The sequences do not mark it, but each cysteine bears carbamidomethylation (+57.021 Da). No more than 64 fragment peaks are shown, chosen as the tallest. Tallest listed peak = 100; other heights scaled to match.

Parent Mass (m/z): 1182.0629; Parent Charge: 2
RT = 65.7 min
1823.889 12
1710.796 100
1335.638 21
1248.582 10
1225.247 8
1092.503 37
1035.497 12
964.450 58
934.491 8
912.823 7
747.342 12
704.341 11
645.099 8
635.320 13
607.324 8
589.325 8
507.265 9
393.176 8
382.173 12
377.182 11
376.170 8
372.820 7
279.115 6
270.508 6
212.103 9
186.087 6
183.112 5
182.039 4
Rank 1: GTAYFLPMFSGVGAPYWDANAK
Posterior probability: 90%
Elemental formula: C112H155N25O30S
Monoisotopic mass: 2362.1092 Da
Explained intensity: 73%
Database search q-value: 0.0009
Source protein: ATP:glycerol 3-phosphotransferase (HMP0721_0959, E6MG26)
Location: 343-364
Protein's organism: Pseudoramibacter alactolyticus
Measured neutral mass: 2362.111 Da
Marked peaks:
int. AN 186.087
b3-H2O 212.103
int. MF 279.115
int. PMF 376.170
b4 393.176
b6-H2O 635.320
y6 704.341
y8 964.450
y9 1035.497
y10 1092.503
y12 1248.582
y13 1335.638
y16 1710.796
y17 1823.889

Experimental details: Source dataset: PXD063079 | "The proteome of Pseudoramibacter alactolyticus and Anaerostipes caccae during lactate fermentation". Species in the dataset: Anaerostipes caccae and Pseudoramibacter alactolyticus. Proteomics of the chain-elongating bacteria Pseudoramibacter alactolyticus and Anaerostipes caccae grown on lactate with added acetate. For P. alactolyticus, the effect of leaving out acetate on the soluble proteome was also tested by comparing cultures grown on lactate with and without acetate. Sample details: material: cells; time: mid-exponential phase. Cleavage enzyme: trypsin. The peptide ions were fragmented by HCD; the mass spectrometer was Q Exactive.